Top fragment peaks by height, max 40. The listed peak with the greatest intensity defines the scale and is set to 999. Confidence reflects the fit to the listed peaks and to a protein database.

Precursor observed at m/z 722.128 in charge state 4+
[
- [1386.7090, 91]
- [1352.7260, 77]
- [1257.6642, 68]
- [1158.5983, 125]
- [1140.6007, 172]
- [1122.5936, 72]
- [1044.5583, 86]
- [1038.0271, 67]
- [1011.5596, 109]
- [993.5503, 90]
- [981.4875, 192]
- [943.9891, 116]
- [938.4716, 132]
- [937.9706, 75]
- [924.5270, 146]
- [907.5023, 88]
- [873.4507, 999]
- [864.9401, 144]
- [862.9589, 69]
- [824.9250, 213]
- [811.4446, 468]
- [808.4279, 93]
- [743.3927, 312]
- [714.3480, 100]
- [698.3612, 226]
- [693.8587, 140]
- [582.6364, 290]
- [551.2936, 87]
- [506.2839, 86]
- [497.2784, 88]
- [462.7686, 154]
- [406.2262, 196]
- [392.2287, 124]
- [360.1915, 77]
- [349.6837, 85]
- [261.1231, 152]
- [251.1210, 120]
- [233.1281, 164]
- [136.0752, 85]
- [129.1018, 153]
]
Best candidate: KGHDIFILSEPYVEVNHVQQYNKK
ID confidence: secure
Formula: C132H201N35O38; Calculated mass: 2884.4872 Da; Share of listed intensity explained: 90%; Backbone bonds with an ion: 14 of 23; Taxon: Prevotella intermedia
Fragment ions: 808.43 y6, 907.50 y7, 1044.56 y8, 1158.60 y9, 1257.66 y10, 1386.71 y11, 693.86 y11²⁺, 743.39 y12²⁺, 824.93 y13²⁺, 873.45 y14²⁺, 582.64 y14³⁺, 937.97 y15²⁺, 981.49 y16²⁺, 1038.03 y17²⁺, 551.29 b5, 698.36 b6, 349.68 b6²⁺, 811.44 b7, 406.23 b7²⁺, 924.53 b8, 462.77 b8²⁺, 1011.56 b9, 506.28 b9²⁺, 1140.60 b10, 129.10 y1-H2O, 864.94 y14-NH3²⁺, 993.55 b9-H2O, 497.28 b9-H2O²⁺, 1122.59 b10-H2O, 233.13 int(PY-CO), 261.12 int(PY), 360.19 int(PYV), 136.08 imm Y, 938.47 y15²⁺+i

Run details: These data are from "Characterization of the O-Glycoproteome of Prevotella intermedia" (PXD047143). In terms of species, the sample is from Prevotella intermedia ATCC 25611 = DSM 20706. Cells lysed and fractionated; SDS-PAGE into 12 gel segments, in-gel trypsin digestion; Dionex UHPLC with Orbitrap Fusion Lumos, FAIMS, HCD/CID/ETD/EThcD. The sample: strain: ATCC 25611. Cleaved with trypsin. The spectra were recorded on Orbitrap Fusion Lumos.